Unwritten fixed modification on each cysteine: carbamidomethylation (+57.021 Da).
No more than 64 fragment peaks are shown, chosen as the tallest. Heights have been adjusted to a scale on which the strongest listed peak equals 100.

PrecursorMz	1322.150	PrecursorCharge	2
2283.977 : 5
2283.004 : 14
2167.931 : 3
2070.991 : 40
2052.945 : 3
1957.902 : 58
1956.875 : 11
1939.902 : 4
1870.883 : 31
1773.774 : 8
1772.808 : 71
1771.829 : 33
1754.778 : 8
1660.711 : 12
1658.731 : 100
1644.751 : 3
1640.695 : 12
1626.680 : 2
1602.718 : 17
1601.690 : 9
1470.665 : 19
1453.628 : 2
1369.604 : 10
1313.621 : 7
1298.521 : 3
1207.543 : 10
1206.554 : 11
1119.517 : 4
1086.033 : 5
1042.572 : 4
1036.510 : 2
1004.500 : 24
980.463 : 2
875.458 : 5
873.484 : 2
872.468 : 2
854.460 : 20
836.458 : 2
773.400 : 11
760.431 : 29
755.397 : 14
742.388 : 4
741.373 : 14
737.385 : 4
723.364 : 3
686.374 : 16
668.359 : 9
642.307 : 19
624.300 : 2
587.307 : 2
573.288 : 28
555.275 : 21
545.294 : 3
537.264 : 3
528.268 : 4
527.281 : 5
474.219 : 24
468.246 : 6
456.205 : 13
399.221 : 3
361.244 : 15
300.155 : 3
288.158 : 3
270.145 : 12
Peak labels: 1658.73 = y14; 1957.90 = y17; 2070.99 = y18; 1771.83 = y15; 1870.88 = y16; 760.43 = y6; 573.29 = b6; 1004.50 = y8; 474.22 = b5; 555.28 = b6-H2O; 854.46 = b9-H2O; 1470.67 = y12; 686.37 = b7; 361.24 = y3; 755.40 = b8-H2O; 2283.00 = b21; 456.21 = b5-H2O; 1640.70 = y14-H2O; 270.15 = b3-H2O; 1206.55 = y10; 773.40 = b8; 1369.60 = y11; 1601.69 = y13; 668.36 = b7-H2O; 1754.78 = y15-NH3; 1313.62 = precursor-NH3^2+; 875.46 = y7; 1119.52 = y9; 1939.90 = y17-H2O; 1042.57 = b11; 545.29 = a6; 300.16 = int LAD; 288.16 = b3; 399.22 = int LADV; 872.47 = b9; 1453.63 = y12-NH3; 587.31 = y5-NH3
Rank 1: SSLADVLSVIGMTYSDEDRQDTLK
How sure: 99%
Elemental formula: C111H183N29O43S | Monoisotopic mass: 2642.2745 Da | Matched intensity: 74% | Bond coverage: 16 of 23 | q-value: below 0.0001 | Species: Sordaria macrospora | Order not shown by the fragments: S1-L3, A4-D5, R19-D21, T22-K24

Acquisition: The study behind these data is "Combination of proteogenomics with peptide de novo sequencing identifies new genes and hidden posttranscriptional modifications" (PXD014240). Organism of origin: Sordaria macrospora. Sample conditions: strain: R19027 (wild type); genotype: wild type; genome: PRJNA391581; material: mycelium; time: 7 days; medium: BMM liquid medium; method: trypsin digestion, pH 8. Proteolytic enzyme: trypsin.